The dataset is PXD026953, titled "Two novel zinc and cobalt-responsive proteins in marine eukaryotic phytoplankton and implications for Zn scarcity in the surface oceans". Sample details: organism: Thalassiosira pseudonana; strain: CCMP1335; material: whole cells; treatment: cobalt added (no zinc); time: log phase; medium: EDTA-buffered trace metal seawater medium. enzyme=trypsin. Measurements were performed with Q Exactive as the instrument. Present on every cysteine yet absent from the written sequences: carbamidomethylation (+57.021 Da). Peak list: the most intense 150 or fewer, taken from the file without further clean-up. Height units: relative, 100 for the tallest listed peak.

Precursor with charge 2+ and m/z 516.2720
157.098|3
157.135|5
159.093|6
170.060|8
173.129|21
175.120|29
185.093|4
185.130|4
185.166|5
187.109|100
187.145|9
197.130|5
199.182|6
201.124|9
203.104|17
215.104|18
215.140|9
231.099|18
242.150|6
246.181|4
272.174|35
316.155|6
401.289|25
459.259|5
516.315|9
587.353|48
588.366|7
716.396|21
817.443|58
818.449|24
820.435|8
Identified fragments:
| m/z | ion |
|---|---|
| 175.120 | y1 +R |
| 401.289 | y3 +LL |
| 587.353 | y5 +AD |
| 716.396 | y6 +E |
| 817.443 | y7 +T |
| 215.104 | b2 +DV |
| 316.155 | b3 +T |
| 187.109 | a2 |
| 173.129 | internal VT-CO |
| 201.124 | internal VT |
| 203.104 | internal TE-CO |
| 231.099 | internal TE |
| 818.449 | y7 13C |
Peptide: DVTEADLLR (0.99)
Modified residues: none | Formula: C43H74N12O17 | Calculated mass: 1030.5295 Da | Mass error: -0.0 ppm | Explained intensity: 74% | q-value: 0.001 | Protein: Malate synthase (THAPSDRAFT_26293, B8C648) | Precursor neutral mass: 1030.529 Da | Order not shown by the fragments: D1-V2, A5-D6